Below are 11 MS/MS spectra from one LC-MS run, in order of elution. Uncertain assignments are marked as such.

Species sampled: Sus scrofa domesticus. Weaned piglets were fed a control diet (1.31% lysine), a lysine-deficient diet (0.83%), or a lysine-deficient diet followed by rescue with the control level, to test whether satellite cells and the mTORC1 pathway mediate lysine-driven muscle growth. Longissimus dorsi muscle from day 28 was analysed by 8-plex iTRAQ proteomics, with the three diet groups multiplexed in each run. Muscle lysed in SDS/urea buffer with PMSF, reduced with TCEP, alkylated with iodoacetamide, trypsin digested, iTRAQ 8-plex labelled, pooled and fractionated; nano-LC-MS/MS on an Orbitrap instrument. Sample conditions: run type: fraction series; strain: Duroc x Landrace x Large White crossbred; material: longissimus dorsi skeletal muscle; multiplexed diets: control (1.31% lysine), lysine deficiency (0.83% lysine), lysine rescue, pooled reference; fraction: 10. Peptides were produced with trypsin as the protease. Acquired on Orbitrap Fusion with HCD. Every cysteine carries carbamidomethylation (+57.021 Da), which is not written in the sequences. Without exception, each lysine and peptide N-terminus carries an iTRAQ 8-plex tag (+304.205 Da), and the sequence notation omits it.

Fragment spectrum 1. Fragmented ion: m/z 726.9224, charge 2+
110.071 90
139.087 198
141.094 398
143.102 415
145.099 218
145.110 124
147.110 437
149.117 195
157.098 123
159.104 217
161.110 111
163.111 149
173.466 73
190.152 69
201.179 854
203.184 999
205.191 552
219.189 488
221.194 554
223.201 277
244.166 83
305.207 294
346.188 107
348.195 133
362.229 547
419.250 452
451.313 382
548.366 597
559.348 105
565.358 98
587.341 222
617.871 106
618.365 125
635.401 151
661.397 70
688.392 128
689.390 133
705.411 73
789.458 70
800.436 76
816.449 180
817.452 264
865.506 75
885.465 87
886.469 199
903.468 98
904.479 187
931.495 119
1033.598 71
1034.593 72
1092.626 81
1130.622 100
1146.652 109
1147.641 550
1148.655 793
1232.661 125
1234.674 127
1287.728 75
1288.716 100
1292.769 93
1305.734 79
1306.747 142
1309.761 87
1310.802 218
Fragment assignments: 362.229 -> b1, 419.250 -> b2, 451.313 -> y1, 548.366 -> y2, 559.348 -> a4, 587.341 -> b4, 618.365 -> y3-NH3, 635.401 -> y3, 688.392 -> b5, 689.390 -> b5 M+1, 816.449 -> b6, 817.452 -> b6 M+1, 885.465 -> b7-H2O, 886.469 -> b7-NH3, 903.468 -> b7, 904.479 -> b7 M+1
Ranked matches:
  GGPATQSPK selected as M+2 [99%]

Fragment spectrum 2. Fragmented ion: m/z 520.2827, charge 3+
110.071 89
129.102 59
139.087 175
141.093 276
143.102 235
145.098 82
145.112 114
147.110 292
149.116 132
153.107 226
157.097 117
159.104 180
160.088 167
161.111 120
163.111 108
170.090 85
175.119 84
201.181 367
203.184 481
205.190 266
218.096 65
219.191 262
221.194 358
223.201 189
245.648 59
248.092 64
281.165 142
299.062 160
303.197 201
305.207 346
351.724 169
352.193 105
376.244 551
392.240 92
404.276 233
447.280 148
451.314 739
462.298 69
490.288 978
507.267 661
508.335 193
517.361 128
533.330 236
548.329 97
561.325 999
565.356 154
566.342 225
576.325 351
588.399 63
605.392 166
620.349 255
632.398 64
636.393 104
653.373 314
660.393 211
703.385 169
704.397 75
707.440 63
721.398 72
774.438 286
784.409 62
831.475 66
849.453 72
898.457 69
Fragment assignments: 376.244 -> b1, 451.314 -> y1, 462.298 -> a2, 490.288 -> b2, 533.330 -> a3, 548.329 -> y2-H2O, 561.325 -> b3, 566.342 -> y2, 632.398 -> a4, 653.373 -> y3, 660.393 -> b4, 774.438 -> b5, 784.409 -> y4, 898.457 -> y5
Ranked matches:
  ANAVNMSDK selected as M+1 [85%]

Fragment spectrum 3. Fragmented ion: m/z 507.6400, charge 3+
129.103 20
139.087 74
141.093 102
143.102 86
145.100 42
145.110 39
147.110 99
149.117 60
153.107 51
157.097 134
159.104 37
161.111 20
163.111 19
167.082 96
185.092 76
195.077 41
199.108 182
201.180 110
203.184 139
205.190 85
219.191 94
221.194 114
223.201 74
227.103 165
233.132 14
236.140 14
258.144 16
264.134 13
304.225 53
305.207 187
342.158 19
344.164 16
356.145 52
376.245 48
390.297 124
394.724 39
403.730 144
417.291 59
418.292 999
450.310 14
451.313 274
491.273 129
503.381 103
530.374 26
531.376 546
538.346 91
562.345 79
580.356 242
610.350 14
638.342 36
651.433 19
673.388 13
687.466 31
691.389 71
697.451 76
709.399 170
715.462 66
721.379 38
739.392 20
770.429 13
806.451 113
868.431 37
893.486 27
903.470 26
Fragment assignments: 157.097 -> int PS-CO, 167.082 -> int PS-H2O, 185.092 -> int PS, 199.108 -> int PE-CO, 227.103 -> int PE, 356.145 -> int PEE, 390.297 -> a1, 394.724 -> y4-H2O²⁺, 403.730 -> y4²⁺, 418.292 -> b1, 451.313 -> y1, 503.381 -> a2, 531.376 -> b2, 562.345 -> y2-H2O, 580.356 -> y2, 687.466 -> a4, 691.389 -> y3-H2O, 697.451 -> b4-H2O, 709.399 -> y3, 715.462 -> b4, 806.451 -> y4, 893.486 -> y5
Ranked matches:
  LLPSPEEK [99%]

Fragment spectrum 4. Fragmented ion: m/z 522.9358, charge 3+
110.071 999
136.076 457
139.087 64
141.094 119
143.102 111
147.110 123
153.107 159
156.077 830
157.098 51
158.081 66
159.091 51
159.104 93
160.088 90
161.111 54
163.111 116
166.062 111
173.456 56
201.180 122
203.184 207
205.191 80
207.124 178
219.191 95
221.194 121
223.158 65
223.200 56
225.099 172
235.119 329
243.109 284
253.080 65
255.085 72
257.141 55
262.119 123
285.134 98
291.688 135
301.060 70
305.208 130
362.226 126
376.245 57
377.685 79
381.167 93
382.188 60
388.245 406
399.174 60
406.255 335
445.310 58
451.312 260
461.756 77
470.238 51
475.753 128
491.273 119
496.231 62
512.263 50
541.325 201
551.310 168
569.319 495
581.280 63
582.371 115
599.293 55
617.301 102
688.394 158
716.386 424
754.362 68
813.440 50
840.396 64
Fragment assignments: 110.071 -> Imm-H, 136.076 -> Imm-Y, 156.077 -> y1, 207.124 -> int PH-CO, 225.099 -> y2-H2O, 235.119 -> int PH, 243.109 -> y2, 257.141 -> int HF-CO, 262.119 -> int FN, 285.134 -> int HF, 377.685 -> y6²⁺, 382.188 -> int FPH, 399.174 -> int HFN, 406.255 -> b1, 470.238 -> y4, 475.753 -> b5²⁺, 496.231 -> int PHFN, 512.263 -> int HFNL, 541.325 -> a2, 551.310 -> b2-H2O, 569.319 -> b2, 581.280 -> y9²⁺, 599.293 -> y5-H2O, 617.301 -> y5, 688.394 -> a3, 716.386 -> b3, 754.362 -> y6, 813.440 -> b4
Ranked matches:
  TYFPHFNLSH [99%]

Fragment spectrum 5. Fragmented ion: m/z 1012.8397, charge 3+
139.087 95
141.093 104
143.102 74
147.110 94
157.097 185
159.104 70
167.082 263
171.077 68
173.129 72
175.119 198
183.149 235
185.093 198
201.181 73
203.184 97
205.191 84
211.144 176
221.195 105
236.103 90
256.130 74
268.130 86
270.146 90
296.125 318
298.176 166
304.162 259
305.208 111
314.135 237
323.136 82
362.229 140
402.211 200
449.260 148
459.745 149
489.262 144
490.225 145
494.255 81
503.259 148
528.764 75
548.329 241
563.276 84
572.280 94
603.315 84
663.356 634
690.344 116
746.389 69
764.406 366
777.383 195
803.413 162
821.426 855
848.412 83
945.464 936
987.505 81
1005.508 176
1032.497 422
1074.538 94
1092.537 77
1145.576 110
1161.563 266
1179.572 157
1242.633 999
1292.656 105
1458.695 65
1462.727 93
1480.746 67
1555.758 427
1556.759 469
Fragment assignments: 157.097 -> int PS-CO, 167.082 -> int PS-H2O, 175.119 -> y1, 183.149 -> int PL-CO, 185.093 -> int PS, 211.144 -> int PL, 256.130 -> int TGP, 296.125 -> int PSE-H2O, 298.176 -> int PLS, 304.162 -> y2, 314.135 -> int PSE, 362.229 -> b1, 449.260 -> b2, 490.225 -> y4, 548.329 -> b3, 603.315 -> y5, 663.356 -> b4, 690.344 -> y6, 746.389 -> b5-H2O, 764.406 -> b5, 777.383 -> y7, 803.413 -> b6-H2O, 821.426 -> b6, 848.412 -> y8, 945.464 -> y9, 987.505 -> b8-H2O, 1005.508 -> b8, 1032.497 -> y10, 1074.538 -> b9-H2O, 1092.537 -> b9, 1145.576 -> y11, 1161.563 -> b10-H2O, 1179.572 -> b10, 1242.633 -> y12, 1292.656 -> b11, 1458.695 -> y14, 1462.727 -> b13-H2O, 1480.746 -> b13, 1555.758 -> y15, 1556.759 -> y15 M+1
Ranked matches:
  GSVDTGPSSSLSTPSEPLSPASSLGEER selected as M+1 [99%]

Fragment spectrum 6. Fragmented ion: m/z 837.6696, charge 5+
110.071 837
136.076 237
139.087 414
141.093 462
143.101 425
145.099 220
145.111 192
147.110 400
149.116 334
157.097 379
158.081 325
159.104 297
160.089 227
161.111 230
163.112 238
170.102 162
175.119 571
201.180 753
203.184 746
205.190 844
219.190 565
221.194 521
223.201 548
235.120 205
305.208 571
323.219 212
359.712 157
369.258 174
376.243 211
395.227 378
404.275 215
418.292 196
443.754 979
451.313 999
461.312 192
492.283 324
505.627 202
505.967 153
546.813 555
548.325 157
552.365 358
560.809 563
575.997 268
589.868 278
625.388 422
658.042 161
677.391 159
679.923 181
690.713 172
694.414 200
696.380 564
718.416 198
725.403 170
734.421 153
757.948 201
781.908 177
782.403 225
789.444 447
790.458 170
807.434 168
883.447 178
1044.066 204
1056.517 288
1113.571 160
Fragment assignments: 110.071 -> Imm-H, 369.258 -> b1²⁺, 451.313 -> y1, 461.312 -> b3²⁺, 505.627 -> b8³⁺, 548.325 -> b9³⁺, 552.365 -> y2, 589.868 -> b5²⁺, 625.388 -> b6²⁺, 658.042 -> b12³⁺, 696.380 -> b13³⁺, 757.948 -> b8²⁺, 1044.066 -> b13²⁺
Ranked matches:
  KALQEAHQQTLDDLQAEEDKVNTLTK selected as M+1 [85%]

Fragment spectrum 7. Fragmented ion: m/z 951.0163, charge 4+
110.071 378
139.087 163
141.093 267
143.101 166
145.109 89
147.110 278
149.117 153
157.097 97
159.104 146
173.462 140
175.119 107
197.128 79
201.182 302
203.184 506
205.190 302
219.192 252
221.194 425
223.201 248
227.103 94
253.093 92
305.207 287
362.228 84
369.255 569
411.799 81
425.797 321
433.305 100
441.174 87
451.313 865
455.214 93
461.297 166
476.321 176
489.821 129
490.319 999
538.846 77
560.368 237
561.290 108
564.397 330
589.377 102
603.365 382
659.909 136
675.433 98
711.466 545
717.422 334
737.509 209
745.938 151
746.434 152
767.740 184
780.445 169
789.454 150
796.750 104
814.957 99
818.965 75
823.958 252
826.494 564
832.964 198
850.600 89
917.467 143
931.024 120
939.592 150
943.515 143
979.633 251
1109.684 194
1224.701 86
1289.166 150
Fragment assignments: 110.071 -> Imm-H, 197.128 -> int PV, 227.103 -> int EP, 253.093 -> int HD, 369.255 -> b1²⁺, 425.797 -> b2²⁺, 433.305 -> y1-H2O, 451.313 -> y1, 455.214 -> int PELD, 490.319 -> b3²⁺, 538.846 -> b4²⁺, 564.397 -> y2, 603.365 -> b5²⁺, 659.909 -> b6²⁺, 711.466 -> y3, 717.422 -> b7²⁺, 737.509 -> b1, 745.938 -> b8²⁺, 746.434 -> b8²⁺ M+1, 767.740 -> b16³⁺, 780.445 -> b9-H2O²⁺, 789.454 -> b9²⁺, 796.750 -> b17³⁺, 823.958 -> b10-H2O²⁺, 826.494 -> y4, 832.964 -> b10²⁺, 850.600 -> b2, 931.024 -> b12²⁺, 979.633 -> b3, 1109.684 -> y7
Ranked matches:
  KIEPELDGSSPVTSHDSSTNGLIN(deam)FIK selected as M+2 [90%]

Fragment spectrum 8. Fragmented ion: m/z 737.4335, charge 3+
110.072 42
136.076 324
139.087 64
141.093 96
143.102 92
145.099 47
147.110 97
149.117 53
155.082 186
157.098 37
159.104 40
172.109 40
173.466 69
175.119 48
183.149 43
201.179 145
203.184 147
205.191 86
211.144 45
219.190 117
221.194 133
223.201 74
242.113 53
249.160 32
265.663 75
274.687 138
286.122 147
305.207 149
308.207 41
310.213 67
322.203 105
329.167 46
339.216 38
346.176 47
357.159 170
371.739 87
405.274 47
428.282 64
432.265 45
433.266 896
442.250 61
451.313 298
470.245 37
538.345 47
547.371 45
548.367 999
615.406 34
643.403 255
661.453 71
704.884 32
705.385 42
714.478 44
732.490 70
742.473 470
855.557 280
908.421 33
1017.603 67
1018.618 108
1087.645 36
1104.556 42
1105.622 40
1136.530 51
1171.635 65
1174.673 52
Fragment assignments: 136.076 -> Imm-Y, 155.082 -> int PG, 183.149 -> int PL-CO, 211.144 -> int PL, 242.113 -> int SPG, 274.687 -> y2²⁺, 286.122 -> int PGM, 310.213 -> int PLV, 357.159 -> int PGMA, 405.274 -> a1, 432.265 -> y5²⁺, 433.266 -> b1, 451.313 -> y1, 548.367 -> y2, 615.406 -> a3, 643.403 -> b3, 661.453 -> y3, 714.478 -> y4-H2O, 732.490 -> y4, 742.473 -> b4, 855.557 -> b5, 1017.603 -> y7, 1018.618 -> b6, 1087.645 -> b7-H2O, 1174.673 -> b8-H2O
Ranked matches:
  QPLVIYSSPGMALPK selected as M+1 [99%]

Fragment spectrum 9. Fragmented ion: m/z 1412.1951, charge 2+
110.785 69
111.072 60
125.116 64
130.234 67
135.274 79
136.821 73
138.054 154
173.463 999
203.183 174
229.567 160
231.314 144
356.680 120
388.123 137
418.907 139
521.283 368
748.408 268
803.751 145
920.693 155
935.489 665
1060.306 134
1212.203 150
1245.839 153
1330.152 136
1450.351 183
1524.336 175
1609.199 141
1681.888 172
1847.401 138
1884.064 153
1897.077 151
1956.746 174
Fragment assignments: 521.283 -> b2, 748.408 -> b4, 935.489 -> y8
Ranked matches:
  TDLNPDNLQGGDDLDPNYVLSSR selected as M+1 [60%]

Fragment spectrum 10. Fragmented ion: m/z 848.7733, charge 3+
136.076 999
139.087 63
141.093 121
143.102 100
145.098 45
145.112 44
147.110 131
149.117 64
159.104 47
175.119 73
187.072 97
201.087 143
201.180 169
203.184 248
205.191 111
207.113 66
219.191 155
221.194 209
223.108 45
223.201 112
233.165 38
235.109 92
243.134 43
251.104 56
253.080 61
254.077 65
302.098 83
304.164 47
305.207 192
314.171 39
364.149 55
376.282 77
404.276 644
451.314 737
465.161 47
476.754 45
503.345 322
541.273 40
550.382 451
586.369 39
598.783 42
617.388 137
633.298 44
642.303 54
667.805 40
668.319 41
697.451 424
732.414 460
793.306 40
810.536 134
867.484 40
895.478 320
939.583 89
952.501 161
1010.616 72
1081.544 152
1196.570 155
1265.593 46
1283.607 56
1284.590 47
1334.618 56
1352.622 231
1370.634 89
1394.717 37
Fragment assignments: 136.076 -> Imm-Y, 187.072 -> int GE, 201.087 -> int AE, 207.113 -> int YA-CO, 223.108 -> int SY-CO, 235.109 -> int YA, 243.134 -> int EL, 251.104 -> int SY, 302.098 -> int GED, 314.171 -> int AEL, 364.149 -> int YAE, 376.282 -> a1, 404.276 -> b1, 451.314 -> y1, 465.161 -> int DYGE, 503.345 -> b2, 550.382 -> y2, 617.388 -> b3, 697.451 -> y3, 732.414 -> b4, 810.536 -> y4, 867.484 -> a5, 895.478 -> b5, 939.583 -> y5, 952.501 -> b6, 1010.616 -> y6, 1081.544 -> b7, 1196.570 -> b8, 1265.593 -> b9-H2O, 1283.607 -> b9, 1352.622 -> b10-H2O, 1370.634 -> b10
Ranked matches:
  VVNDYGEDSSYAELFVK selected as M+1 [99%]

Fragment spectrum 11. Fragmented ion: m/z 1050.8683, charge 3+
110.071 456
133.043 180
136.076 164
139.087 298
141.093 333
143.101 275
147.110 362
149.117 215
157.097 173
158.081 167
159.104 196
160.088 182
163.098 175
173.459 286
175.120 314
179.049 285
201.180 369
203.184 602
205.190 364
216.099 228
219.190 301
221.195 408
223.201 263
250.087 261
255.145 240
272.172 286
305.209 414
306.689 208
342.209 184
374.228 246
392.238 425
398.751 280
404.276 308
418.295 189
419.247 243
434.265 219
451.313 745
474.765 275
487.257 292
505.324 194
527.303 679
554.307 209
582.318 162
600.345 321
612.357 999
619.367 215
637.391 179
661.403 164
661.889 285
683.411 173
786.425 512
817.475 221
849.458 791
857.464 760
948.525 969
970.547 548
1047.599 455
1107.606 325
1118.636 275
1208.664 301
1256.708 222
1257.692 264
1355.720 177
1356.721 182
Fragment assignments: 110.071 -> Imm-H, 133.043 -> Imm-C(cam), 175.120 -> y1, 255.145 -> y2-NH3, 272.172 -> y2, 487.257 -> y4, 505.324 -> b2, 554.307 -> y9²⁺, 600.345 -> y5, 619.367 -> b3, 786.425 -> y6, 849.458 -> b5, 857.464 -> y7, 948.525 -> b6, 970.547 -> y8, 1047.599 -> b7, 1107.606 -> y9, 1118.636 -> b8, 1208.664 -> y10, 1355.720 -> y11, 1356.721 -> y11 M+1
Ranked matches:
  SINTEVVACSVDSQFTHLAWINTPR selected as M+1 [98%]